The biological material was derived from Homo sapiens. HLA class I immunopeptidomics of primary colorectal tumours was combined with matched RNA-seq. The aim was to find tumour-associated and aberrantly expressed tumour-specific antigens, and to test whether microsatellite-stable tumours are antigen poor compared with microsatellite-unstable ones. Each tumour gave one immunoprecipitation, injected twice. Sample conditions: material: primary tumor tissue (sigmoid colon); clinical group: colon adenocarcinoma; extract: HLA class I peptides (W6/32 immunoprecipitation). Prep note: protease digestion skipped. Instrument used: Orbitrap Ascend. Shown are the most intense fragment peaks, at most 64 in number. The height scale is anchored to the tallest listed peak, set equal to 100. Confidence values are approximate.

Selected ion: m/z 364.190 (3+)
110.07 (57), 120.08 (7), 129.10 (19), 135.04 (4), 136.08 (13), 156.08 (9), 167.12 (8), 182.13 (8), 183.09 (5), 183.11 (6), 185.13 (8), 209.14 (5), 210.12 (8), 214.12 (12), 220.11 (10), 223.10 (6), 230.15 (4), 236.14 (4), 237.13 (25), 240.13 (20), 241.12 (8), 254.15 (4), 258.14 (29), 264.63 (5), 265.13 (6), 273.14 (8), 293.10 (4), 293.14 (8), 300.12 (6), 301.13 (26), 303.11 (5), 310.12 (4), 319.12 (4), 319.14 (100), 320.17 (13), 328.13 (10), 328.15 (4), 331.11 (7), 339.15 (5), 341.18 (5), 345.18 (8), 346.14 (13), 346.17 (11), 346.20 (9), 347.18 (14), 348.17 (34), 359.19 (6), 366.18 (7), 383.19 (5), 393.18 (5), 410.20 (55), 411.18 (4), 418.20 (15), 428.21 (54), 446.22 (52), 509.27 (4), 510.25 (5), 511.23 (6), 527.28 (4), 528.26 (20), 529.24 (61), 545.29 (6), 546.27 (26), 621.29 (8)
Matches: {"KESTVQVHY": "99%"}
Elemental formula: C48H75N13O16 | Cleavages seen: 6 of 8 | From protein: T-cell surface glycoprotein CD3 delta chain (CD3D, P04234) | Location: 82-90 | Neutral mass: 1089.548 Da | Stretches of unproven order: K1-E2, H8-Y9
Peak annotations:
319.14  y2
529.24  y4-17
110.07  H immonium
428.21  b4-18
446.22  b4
258.14  b2
546.27  y4
301.13  y2-18
237.13  internal VH
528.26  y4-18
240.13  b2-18
418.20  y3
136.08  Y immonium
345.18  b3
241.12  b2-17
545.29  b5
265.13  y4-17(2+)
209.14  internal VH-28
527.28  b5-18
328.15  b3-17
230.15  a2